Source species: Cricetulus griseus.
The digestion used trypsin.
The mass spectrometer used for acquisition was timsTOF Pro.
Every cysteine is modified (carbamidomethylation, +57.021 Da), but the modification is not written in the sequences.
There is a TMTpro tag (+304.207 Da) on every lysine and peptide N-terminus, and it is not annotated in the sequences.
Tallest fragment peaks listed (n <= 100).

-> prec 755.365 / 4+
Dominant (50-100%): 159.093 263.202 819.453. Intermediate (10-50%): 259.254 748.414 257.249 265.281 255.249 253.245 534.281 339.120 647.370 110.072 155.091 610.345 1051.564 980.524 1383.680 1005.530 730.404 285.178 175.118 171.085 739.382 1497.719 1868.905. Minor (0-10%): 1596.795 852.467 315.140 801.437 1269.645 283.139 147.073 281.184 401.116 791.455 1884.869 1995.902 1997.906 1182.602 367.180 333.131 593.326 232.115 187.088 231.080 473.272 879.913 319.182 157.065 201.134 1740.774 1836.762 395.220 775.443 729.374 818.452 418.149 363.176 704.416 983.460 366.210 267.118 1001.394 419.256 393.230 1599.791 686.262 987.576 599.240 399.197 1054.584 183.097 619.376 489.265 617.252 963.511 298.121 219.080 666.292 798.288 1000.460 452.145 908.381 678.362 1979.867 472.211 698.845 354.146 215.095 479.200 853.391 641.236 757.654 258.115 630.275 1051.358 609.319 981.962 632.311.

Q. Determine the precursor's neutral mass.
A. 3017.431 Da [(m/z − 1.00728) × 4].

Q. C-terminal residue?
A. Arginine (R).

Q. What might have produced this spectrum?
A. NDITAWQECVNNSMAQLEHQAVR
Chance of being right: 0.99

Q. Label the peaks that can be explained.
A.
- immonium H, 110.072
- immonium W, 159.093
- y_1, 175.118
- int. SM, 219.080
- b_1, 419.256
- b_2, 534.281
- y_5, 610.345
- a_3, 619.376
- b_3, 647.370
- b_4-H2O, 730.404
- y_6, 739.382
- b_4, 748.414
- a_5, 791.455
- b_5-H2O, 801.437
- b_5, 819.453
- y_7, 852.467
- y_8-NH3, 963.511
- y_8, 980.524
- b_6, 1005.530
- y_9, 1051.564
- y_10, 1182.602
- y_11, 1269.645
- y_12, 1383.680
- y_13, 1497.719
- y_14, 1596.795
- y_17-H2O, 1995.902

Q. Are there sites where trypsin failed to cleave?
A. No, none.

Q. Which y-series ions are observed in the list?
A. y1, y5, y6, y7, y8, y9, y10, y11, y12, y13 and y14.

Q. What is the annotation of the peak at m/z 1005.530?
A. m/z: 1005.530 | Ion: b_6 | Description: the first 6 residues (NDITAW), charge 1+